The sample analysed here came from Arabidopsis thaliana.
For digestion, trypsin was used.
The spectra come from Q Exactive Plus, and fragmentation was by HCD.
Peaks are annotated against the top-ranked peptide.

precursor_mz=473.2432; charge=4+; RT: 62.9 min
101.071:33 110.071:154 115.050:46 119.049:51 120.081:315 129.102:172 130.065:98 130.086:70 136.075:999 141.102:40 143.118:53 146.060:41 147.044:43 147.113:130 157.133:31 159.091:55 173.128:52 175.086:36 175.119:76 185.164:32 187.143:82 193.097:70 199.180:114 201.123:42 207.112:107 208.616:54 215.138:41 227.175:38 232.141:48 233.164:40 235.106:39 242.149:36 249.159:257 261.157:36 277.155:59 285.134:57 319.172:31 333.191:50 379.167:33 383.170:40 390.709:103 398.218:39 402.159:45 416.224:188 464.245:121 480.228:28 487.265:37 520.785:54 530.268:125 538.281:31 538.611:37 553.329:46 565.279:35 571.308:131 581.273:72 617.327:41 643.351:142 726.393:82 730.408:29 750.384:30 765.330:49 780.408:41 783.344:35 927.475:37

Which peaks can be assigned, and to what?
175.119 -> y1, 232.141 -> y2, 319.172 -> y3, 416.224 -> y4, 208.616 -> y4^2, 530.268 -> y5, 643.351 -> y6, 780.408 -> y7, 390.709 -> y7^2, 927.475 -> y8, 464.245 -> y8^2, 520.785 -> y9^2, 571.308 -> y10^2, 538.611 -> y13^3, 277.155 -> b2, 398.218 -> y4-H2O, 249.159 -> a2, 187.143 -> int(TI-CO), 215.138 -> int(TI), 233.164 -> int(IF-CO), 261.157 -> int(IF), 285.134 -> int(FH), 110.071 -> imm H, 120.081 -> imm F, 136.075 -> imm Y

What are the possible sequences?
YLDDK[GG]TIFHLNPSGR (confidence 99%)

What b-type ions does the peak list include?
b2.